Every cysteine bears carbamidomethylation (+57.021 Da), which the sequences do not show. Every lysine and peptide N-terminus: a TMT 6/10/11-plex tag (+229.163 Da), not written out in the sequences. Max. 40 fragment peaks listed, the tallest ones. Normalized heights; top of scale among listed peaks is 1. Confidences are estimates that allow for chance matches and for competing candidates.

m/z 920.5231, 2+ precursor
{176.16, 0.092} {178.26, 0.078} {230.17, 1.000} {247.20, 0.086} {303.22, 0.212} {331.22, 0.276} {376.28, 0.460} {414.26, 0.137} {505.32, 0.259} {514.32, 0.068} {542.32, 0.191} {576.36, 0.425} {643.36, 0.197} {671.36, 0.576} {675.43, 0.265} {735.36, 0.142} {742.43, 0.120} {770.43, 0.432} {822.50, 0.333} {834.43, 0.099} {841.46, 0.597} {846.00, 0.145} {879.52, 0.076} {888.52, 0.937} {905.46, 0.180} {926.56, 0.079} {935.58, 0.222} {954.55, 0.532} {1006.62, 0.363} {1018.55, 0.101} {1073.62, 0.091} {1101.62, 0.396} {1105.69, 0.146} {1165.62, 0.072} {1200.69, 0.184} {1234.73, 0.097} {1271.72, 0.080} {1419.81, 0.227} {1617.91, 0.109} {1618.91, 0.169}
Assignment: TM[Oxidation]QEVALFVAEK
Probability: 99%
Next best: none in contention
Formula: C77[13C]8H140N16[15N]2O24S
Explained intensity: 85%
Cleavages seen: 10 of 11
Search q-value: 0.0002
Protein match: Transcriptional regulator, AsnC family (Dhaf_2404, B8FTJ8)
Location: 114-125
Protein's organism: Desulfitobacterium hafniense
Assigned peaks: cleaved tag = 230.17, a1 = 303.22, b1 = 331.22, y1 = 376.28, b2-CH4SO = 414.26, y2 = 505.32, b3-CH4SO = 542.32, y3 = 576.36, b4-CH4SO = 671.36, y4 = 675.43, b4 = 735.36, b5-CH4SO = 770.43, y5 = 822.50, b5 = 834.43, b6-CH4SO = 841.46, parent-CH4SO^2 = 888.52, b6 = 905.46, y6 = 935.58, b7-CH4SO = 954.55, y7 = 1006.62, b7 = 1018.55, b8-CH4SO = 1101.62, y8 = 1105.69, b8 = 1165.62, b9-CH4SO = 1200.69, y9 = 1234.73, b10-CH4SO = 1271.72

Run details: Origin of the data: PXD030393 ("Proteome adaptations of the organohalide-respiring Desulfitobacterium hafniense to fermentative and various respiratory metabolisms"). Species of origin: Desulfitobacterium hafniense DCB-2. Conditions of this sample: strain: DCB-2; material: cells; extract: OFF-Gel peptide fraction; fraction: 02. Digestion of the proteins employed trypsin. For these measurements the instrument was Orbitrap Fusion Lumos and fragmentation was done by HCD.